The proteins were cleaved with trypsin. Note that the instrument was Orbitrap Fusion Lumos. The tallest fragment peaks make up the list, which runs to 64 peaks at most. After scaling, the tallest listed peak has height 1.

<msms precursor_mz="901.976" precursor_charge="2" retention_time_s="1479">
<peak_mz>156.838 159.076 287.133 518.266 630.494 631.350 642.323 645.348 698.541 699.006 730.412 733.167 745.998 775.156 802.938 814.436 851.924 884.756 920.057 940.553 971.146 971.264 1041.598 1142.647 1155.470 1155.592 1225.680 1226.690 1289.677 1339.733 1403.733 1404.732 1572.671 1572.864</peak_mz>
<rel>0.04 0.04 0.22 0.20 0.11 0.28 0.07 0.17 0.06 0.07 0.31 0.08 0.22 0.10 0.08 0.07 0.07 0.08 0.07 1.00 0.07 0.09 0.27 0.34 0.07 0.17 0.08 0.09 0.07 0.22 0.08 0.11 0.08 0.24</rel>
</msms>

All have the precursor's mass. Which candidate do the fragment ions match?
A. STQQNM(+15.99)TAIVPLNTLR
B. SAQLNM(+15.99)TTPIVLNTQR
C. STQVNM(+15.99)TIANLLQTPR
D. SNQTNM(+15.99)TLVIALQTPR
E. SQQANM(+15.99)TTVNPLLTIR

The answer is SAQLNM(+15.99)TTPIVLNTQR, option B. Series b and y, matched ions: 0 for A, 11 for B, 0 for C, 0 for D and 1 for E.

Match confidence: 0.99
Peaks accounted for: 518.266 y4, 631.350 y5, 730.412 y6, 940.553 y8, 1041.598 y9, 1142.647 y10, 1289.677 y11, 645.348 y11^2, 1403.733 y12, 159.076 b2, 287.133 b3, 1225.680 y11-CH4SO, 1339.733 y12-CH4SO, 1226.690 y11-CH4SO+i, 1404.732 y12+i